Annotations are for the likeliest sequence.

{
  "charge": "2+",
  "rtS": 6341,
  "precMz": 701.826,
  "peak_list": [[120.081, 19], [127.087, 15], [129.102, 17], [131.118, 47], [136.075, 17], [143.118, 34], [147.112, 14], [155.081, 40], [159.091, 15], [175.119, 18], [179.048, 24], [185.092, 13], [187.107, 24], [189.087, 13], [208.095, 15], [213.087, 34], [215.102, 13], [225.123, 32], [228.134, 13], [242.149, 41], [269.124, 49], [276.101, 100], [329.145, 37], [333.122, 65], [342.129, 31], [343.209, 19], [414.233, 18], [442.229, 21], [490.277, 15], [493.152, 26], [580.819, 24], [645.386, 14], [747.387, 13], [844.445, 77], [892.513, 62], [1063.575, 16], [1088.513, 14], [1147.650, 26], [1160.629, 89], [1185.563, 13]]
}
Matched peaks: 179.048 [y1 +C[+57.0215]], 276.101 [y2 +P], 333.122 [y3 +G], 493.152 [y4 +C[+57.0215]], 215.102 [b2 +DV], 329.145 [b4 +GG], 442.229 [b5 +I], 187.107 [a2], 414.233 [a5], 228.134 [int(GGI)]
Best match: DVGGIVLANAC[+57.0215]GPC[+57.0215] (prob. 99%)
Formula: C57H95N17O20S2
Bonds covered: 7 of 13
From protein: Aconitate hydratase, mitochondrial (Aco2, Q99KI0)
Residues: 438-451
Taxon: Mus musculus
Peptide ends: one end was not made by the enzyme
Order taken from the database: D1-V2, V6-A10

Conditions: Sample from Mus musculus. Experimental condition: genotype: wild type. Digestion protease: trypsin. The fragmentation method was HCD, and the measurements were made on Q Exactive Plus.